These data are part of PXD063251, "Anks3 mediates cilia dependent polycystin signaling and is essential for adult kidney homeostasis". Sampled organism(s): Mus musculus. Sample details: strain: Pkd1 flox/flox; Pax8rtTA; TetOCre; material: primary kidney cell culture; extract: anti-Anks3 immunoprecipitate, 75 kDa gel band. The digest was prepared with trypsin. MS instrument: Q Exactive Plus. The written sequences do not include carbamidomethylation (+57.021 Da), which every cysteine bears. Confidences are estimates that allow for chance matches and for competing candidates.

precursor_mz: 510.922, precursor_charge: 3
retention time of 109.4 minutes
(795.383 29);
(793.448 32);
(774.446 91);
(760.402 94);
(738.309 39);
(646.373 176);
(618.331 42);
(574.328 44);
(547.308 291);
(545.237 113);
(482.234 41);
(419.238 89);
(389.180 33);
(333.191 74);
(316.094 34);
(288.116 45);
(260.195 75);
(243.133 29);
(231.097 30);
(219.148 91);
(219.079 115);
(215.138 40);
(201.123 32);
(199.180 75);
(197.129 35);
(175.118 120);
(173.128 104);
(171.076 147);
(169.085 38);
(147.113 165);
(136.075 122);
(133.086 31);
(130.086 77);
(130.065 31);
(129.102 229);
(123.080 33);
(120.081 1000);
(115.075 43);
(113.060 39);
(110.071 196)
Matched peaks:
* 147.113 = y1
* 260.195 = y2
* 547.308 = y5
* 646.373 = y6
* 793.448 = y7
* 738.309 = b6
* 129.102 = y1-H2O
* 130.086 = y1-NH3
* 197.129 = int. TL-H2O
* 215.138 = int. TL
* 231.097 = int. ET
* 288.116 = int. GET
* 120.081 = imm F
Candidate sequences:
- DKMESFFVGETLK (fairly confident)
Backbone bonds with an ion: 5 of 12
From protein: Endoplasmic reticulum mannosyl-oligosaccharide 1,2-alpha-mannosidase (Man1b1, A2AJ15)
Protein positions: 613-625
Stretches of unproven order: D1-F6, G9-T11